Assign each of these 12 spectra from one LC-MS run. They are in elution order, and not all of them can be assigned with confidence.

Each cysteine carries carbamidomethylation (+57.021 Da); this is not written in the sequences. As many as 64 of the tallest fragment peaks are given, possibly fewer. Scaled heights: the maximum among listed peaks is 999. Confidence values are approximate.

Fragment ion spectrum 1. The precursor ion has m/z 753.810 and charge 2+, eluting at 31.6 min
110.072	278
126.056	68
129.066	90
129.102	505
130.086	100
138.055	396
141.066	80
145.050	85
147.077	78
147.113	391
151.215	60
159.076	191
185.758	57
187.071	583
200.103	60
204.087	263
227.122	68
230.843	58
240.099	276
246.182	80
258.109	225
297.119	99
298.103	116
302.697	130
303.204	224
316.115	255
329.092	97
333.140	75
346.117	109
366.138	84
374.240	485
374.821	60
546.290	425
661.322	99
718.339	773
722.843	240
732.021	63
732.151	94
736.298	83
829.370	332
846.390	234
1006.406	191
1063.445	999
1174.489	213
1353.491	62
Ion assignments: 147.113: y1 +K, 246.182: y2 +V, 303.204: y3 +G, 374.240: y4 +A, 546.290: y6 +GD, 661.322: y7 +D, 718.339: y8 +G, 846.390: y9 +Q, 1063.445: y11 +GC, 187.071: b2 +GE, 316.115: b3 +E, 129.102: y1-H2O, 130.086: y1-NH3, 829.370: y9-NH3, 1174.489: y12-NH3, 298.103: b3-H2O, 159.076: a2, 129.066: internal AG, 240.099: internal EQ-H2O, 258.109: internal EQ, 346.117: internal QGC
Top candidate: GEEQGCQGDGDAGVK, probability 99%

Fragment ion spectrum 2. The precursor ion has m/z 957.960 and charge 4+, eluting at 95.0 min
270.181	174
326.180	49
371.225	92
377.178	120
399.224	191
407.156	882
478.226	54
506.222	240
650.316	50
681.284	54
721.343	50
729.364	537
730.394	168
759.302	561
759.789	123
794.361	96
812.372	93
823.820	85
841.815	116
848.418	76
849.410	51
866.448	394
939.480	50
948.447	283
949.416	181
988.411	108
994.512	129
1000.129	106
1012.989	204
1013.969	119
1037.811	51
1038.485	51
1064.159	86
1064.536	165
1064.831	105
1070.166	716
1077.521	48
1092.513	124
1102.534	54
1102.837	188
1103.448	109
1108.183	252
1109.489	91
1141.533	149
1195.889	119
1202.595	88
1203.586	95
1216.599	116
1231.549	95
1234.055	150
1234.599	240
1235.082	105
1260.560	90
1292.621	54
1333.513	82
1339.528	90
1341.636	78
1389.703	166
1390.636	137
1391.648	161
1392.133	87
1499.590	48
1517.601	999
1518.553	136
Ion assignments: 866.448: y7, 1012.989: y17++, 1234.599: y21++, 1341.636: y23++ +TL, 1141.533: y30+++, 1195.889: y31+++ +Y, 407.156: b3 +DQY, 506.222: b4 +V, 1109.489: b29+++, 849.410: y7-NH3, 478.226: a4, 371.225: internal EIK, 377.178: internal YVN
Top candidate: DQYVNPNSQTTLGQ(+0.98)EKPSEQEMSEIKHPETINR, probability 40%; else DQYVNPNSQTTLGQEKPSEQEMSEIKHPETINR as its M+1 isotope, probability 35%; else DQYVNPNSQTTLGQEKPSEQ(+0.98)EMSEIKHPETINR, probability 5%

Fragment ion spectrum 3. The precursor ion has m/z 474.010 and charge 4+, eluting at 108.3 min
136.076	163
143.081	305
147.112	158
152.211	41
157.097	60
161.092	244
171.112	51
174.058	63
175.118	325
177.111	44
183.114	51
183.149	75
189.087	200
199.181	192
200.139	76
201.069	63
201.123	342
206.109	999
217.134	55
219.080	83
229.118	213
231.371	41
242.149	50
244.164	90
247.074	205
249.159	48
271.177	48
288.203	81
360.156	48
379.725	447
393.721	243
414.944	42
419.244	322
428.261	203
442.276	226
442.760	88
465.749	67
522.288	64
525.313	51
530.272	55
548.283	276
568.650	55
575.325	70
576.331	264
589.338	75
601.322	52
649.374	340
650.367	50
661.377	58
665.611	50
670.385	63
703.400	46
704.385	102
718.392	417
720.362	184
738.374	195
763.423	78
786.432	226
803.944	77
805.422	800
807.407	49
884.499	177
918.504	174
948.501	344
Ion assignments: 175.118: y1 +R, 288.203: y2 +I, 419.244: y3 +M, 548.283: y4 +E, 718.392: y6 +GL, 805.422: y7 +S, 918.504: y8 +L, 803.944: y14++, 568.650: y15+++ +P, 189.087: b2 +ST, 271.177: y2-NH3, 530.272: y4-H2O, 161.092: a2, 649.374: internal PGLRPQ
Top candidate: STPGLRPQHLSGLEMIR as its M+1 isotope, probability 90%

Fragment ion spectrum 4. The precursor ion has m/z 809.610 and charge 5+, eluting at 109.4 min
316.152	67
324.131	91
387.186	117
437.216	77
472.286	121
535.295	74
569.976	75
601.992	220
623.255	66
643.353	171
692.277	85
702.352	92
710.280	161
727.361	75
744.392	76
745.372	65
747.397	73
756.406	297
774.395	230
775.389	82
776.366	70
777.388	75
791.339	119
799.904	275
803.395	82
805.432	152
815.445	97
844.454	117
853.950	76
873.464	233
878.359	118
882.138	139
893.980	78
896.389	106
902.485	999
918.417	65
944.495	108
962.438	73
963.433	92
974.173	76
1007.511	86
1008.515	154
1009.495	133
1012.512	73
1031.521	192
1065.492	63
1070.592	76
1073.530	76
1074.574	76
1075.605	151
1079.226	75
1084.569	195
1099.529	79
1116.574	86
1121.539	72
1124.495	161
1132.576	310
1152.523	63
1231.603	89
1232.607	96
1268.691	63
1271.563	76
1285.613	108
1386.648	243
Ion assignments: 805.432: y14++, 853.950: y15++ +P, 902.485: y16++ +P, 601.992: y16+++, 1008.515: y18++ +PD, 744.392: y20+++ +SK, 882.138: y24+++, 623.255: b7, 710.280: b8 +S, 896.389: b10 +VS, 1124.495: b12 +LD, 1271.563: b13 +F, 893.980: y16-NH3++, 692.277: b8-H2O, 791.339: b9-H2O, 316.152: internal SLD, 324.131: internal HGE
Top candidate: GAHGEGNSVSLDFQNSLVSKPDPPPSQNKPATFRPPNR as its M+1 isotope, probability 85%

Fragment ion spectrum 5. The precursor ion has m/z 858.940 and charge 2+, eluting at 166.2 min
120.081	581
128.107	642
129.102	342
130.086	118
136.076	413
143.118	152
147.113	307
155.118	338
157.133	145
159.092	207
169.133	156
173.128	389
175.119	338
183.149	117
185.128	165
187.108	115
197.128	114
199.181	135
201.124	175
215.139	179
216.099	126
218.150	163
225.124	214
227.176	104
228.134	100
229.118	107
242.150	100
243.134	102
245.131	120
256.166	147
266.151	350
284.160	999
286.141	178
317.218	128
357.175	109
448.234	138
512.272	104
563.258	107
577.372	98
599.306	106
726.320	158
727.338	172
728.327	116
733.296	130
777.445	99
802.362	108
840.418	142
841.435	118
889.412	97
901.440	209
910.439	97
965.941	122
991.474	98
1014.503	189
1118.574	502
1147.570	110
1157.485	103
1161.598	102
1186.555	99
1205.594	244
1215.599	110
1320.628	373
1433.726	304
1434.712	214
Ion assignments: 147.113: y1 +K, 218.150: y2 +A, 317.218: y3 +V, 577.372: y5 +FI, 777.445: y7 +AE, 1118.574: y10 +PED, 1205.594: y11 +S, 1320.628: y12 +D, 1433.726: y13 +L, 284.160: b2 +(+42.01)-LQ, 512.272: b4 +LD, 599.306: b5 +S, 129.102: y1-H2O, 130.086: y1-NH3, 201.124: y2-NH3, 266.151: b2-H2O, 128.107: a1, 256.166: a2, 229.118: internal LD, 242.150: internal QL, 357.175: internal QLD, 120.081: Imm-F
Top candidate: (+42.01)-LQLDSPEDAEFIVAK, probability 99%

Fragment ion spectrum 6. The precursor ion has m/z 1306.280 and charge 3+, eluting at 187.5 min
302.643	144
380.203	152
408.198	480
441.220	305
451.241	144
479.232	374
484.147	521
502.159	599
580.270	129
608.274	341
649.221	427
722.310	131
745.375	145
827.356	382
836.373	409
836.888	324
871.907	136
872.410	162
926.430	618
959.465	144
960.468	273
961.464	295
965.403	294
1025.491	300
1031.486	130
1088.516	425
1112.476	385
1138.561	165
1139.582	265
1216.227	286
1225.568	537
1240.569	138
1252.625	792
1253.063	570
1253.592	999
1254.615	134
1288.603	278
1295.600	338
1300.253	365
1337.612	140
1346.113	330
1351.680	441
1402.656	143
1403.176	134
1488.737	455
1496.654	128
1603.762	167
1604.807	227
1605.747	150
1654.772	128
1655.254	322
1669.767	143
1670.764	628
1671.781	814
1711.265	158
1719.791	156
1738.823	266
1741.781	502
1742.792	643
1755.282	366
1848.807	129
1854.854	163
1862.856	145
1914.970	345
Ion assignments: 441.220: y3 +HER, 827.356: y6 +QEE, 926.430: y7 +V, 1025.491: y8 +V, 1138.561: y9 +L, 1252.625: y10 +N, 1351.680: y11 +V, 1488.737: y12 +H, 1603.762: y13 +D, 1862.856: y15 +CV, 1031.486: y17++ +QA, 1295.600: y21++, 1346.113: y22++ +T, 1402.656: y23++ +I, 1654.772: y27++, 408.198: b4, 479.232: b5 +A, 608.274: b6 +E, 722.310: b7 +N, 836.373: b8 +N, 965.403: b9 +E, 1112.476: b10 +F, 1225.568: b11 +I, 1741.781: b15, 1854.854: b16 +I, 1337.612: y22-NH3++, 380.203: a4, 451.241: a5, 1300.253: precursor-NH3+++, 1742.792: b15 isotope
Top candidate: AQAHAENNEFITWNDIQACVDHVNLVVQEEHER as its M+1 isotope, probability 85%

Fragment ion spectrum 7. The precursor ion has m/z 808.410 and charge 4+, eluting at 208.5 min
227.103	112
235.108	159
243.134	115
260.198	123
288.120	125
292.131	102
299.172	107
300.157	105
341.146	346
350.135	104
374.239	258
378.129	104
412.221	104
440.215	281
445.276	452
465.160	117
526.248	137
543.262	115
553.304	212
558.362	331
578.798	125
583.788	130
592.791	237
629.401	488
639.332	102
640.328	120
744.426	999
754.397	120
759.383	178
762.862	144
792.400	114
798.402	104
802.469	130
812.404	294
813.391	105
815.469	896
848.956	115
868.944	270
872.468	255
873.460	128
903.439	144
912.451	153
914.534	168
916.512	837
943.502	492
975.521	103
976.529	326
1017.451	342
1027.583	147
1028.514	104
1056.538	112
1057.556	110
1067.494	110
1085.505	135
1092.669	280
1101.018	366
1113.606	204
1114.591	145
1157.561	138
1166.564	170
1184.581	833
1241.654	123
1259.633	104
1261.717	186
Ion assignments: 260.198: y2 +LK, 374.239: y3 +N, 445.276: y4 +A, 558.362: y5 +L, 629.401: y6 +A, 744.426: y7 +D, 815.469: y8 +A, 916.512: y9 +T, 1259.633: y12 +DDL, 754.397: b7, 1085.505: b10 +DES, 543.262: b10++, 1184.581: b11 +V, 592.791: b11++, 762.862: b14++ +PEN, 812.404: b15++ +V, 868.944: b16++ +L, 912.451: b17++ +S, 1101.018: b20++ +FDD, 1157.561: b21++ +L, 1028.514: b29+++, 1241.654: y12-H2O, 1067.494: b10-H2O, 1166.564: b11-H2O, 583.788: b11-H2O++, 903.439: b17-H2O++, 227.103: internal EP, 235.108: internal SF, 288.120: internal TAD, 299.172: internal LAN, 300.157: internal DAL, 341.146: internal PEN, 350.135: internal SFD, 378.129: internal FDD, 440.215: internal VPEN, 465.160: internal SFDD, 640.328: internal PENVLS
Top candidate: KKEPVGDDESVPENVLSFDDLTADALANLK as its M+1 isotope, probability 90%

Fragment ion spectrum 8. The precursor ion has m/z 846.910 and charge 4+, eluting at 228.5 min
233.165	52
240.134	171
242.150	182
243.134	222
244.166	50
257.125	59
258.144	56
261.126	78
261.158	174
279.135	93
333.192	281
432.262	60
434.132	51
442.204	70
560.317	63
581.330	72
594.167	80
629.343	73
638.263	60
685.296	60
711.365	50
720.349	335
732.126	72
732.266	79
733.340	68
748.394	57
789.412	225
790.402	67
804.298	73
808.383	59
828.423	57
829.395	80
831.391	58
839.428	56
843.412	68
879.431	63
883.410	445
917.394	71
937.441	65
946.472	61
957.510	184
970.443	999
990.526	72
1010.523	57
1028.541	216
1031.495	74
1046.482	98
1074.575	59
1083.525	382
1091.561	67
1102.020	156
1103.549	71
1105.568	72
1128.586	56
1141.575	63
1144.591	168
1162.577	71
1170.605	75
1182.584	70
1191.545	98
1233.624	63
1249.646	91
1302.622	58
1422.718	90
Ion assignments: 333.192: y2 +WK, 432.262: y3 +V, 560.317: y4 +Q, 720.349: y5 +C, 883.410: y6 +Y, 442.204: y6++, 970.443: y7 +S, 1083.525: y8 +L, 1182.584: y9 +V, 711.365: y12++ +PAA, 1105.568: y19++, 434.132: b4, 594.167: b5 +C, 804.298: b7 +PL, 917.394: b8 +L, 240.134: internal PAA, 242.150: internal AAV, 243.134: internal LE, 581.330: internal PLLEQ
Top candidate: DSACCPLLEQPNIVHDLPAAVLSYCQVWK as its M+1 isotope, probability 65%; else DSACCPLLEQ(+0.98)PNIVHDLPAAVLSYCQVWK, probability 20%
The 1 Da shift has two readings: isotope or deamidation.

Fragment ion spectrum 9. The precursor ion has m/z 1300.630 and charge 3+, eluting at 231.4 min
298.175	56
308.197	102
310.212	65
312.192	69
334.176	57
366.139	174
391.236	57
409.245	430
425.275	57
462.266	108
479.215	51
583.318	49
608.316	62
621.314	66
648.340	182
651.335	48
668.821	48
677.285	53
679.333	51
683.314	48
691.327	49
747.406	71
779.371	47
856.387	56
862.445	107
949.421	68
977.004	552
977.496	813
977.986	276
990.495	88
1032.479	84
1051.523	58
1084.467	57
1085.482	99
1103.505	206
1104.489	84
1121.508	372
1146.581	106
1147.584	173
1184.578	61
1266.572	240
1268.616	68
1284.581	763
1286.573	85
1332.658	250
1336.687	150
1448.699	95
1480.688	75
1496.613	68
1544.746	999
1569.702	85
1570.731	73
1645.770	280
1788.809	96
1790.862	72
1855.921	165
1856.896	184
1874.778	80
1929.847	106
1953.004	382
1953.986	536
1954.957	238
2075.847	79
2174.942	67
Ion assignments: 462.266: y4, 648.340: y5 +W, 747.406: y6 +V, 862.445: y7 +D, 990.495: y8 +Q, 1146.581: y10 +GV, 1332.658: y11 +W, 1544.746: y13 +PD, 1645.770: y14 +T, 1855.921: y16 +PL, 1953.004: y17 +P, 977.004: y17++, 1336.687: y23++, 1570.731: b16-NH3, 1929.847: b19-H2O, 308.197: internal PPL, 310.212: internal PVI, 312.192: internal PLT, 409.245: internal PPLT, 683.314: internal PDWGVQ
Top candidate: (+42.01)-SNGLGPVMSGNTAYPVISCPPLTPDWGVQDVWSSLR, probability 90%

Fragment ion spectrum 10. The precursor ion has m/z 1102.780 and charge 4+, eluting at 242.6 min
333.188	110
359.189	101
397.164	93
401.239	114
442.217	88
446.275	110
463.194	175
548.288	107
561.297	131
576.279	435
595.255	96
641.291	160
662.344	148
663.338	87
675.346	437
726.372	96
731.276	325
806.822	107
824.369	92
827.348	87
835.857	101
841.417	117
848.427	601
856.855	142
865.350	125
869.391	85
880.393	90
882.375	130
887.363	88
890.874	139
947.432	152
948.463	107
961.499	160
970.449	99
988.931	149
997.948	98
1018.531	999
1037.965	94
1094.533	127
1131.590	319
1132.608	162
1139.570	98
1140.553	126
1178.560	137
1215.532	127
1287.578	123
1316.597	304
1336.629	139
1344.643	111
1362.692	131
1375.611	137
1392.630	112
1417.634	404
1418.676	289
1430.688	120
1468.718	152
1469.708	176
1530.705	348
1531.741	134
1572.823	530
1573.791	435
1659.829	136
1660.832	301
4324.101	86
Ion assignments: 333.188: y3 +SAR, 446.275: y4 +I, 561.297: y5 +D, 662.344: y6 +T, 848.427: y7 +W, 961.499: y8 +L, 1018.531: y9 +G, 1362.692: y12 +CAI, 1572.823: y14 +PL, 1659.829: y15 +S, 1392.630: b12, 890.874: b15++ +CLD, 947.432: b16++ +I, 997.948: b17++ +T, 1375.611: b12-NH3, 824.369: b14-H2O++, 882.375: b15-NH3++, 988.931: b17-H2O++, 1037.965: b18-NH3++
Top candidate: QISHTEMEHEVACLDITPLGDSN(+0.98)GLSPLCAIGLWTDISAR, probability 65%; else QISHTEMEHEVACLDITPLGDSNGLSPLCAIGLWTDISAR as its M+1 isotope, probability 20%
The 1 Da shift has two readings: isotope or deamidation.

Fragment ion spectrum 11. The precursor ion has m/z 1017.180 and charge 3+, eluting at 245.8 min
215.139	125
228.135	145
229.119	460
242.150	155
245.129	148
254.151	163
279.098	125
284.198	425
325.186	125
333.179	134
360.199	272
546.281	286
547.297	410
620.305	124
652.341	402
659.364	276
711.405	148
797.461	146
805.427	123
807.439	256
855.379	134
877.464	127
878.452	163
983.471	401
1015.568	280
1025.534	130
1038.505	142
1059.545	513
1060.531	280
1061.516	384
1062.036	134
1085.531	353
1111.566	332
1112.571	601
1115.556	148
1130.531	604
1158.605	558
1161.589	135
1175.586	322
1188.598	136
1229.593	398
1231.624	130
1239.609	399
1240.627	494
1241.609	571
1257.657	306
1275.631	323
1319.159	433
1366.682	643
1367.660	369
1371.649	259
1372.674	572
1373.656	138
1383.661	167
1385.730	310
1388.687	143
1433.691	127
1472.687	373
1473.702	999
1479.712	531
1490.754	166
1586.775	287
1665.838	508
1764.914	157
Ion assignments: 333.179: y3 +GEK, 983.471: y9, 1130.531: y10 +F, 1229.593: y11 +V, 1366.682: y12 +H, 1665.838: y15 +SVL, 1764.914: y16 +V, 1175.586: y21++, 1275.631: y23++ +AE, 1319.159: y24++ +S, 1383.661: y25++ +E, 284.198: b3 +AIV, 1231.624: y22-NH3++, 1367.660: b13-NH3, 1025.534: b19-NH3++
Top candidate: AIVESAEN(+0.98)LEEVVSVLHVFGYTDTLGEK, probability 90%

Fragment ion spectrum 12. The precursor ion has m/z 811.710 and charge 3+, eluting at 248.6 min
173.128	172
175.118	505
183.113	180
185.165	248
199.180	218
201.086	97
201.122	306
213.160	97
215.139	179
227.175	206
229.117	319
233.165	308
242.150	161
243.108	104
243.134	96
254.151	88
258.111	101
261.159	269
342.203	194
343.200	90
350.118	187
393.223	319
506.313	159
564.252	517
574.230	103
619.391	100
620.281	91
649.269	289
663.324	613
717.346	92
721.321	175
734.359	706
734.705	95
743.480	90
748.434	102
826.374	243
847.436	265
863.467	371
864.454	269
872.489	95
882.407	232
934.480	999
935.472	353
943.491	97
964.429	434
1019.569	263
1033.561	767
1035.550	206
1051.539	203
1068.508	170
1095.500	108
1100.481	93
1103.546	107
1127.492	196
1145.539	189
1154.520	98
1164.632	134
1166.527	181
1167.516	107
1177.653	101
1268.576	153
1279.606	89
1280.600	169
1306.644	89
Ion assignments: 175.118: y1 +R, 564.252: y5, 663.324: y6 +V, 734.359: y7 +A, 847.436: y8 +I, 934.480: y9 +S, 1033.561: y10 +V, 1279.606: y12 +N(+0.98)M, 261.159: b2 +FI, 826.374: b6, 1154.520: b9 +AEQ, 717.346: y7-NH3, 233.165: a2
Top candidate: FIECYIAEQN(+0.98)MVSIAVGCATR, probability 90%

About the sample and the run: The sample originates from Homo sapiens. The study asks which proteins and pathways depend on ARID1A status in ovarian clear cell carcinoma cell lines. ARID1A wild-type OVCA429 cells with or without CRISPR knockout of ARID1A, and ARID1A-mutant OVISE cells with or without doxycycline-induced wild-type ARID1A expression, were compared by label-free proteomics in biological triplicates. Recorded for this sample: strain: OVISE; material: cultured cells; genotype: ARID1A mutant with tet-inducible wild-type ARID1A; treatment: vehicle (DMSO); time: 96 h; medium: RPMI 1640 with 10% fetal calf serum. For digestion, trypsin was used. Dissociation method: HCD.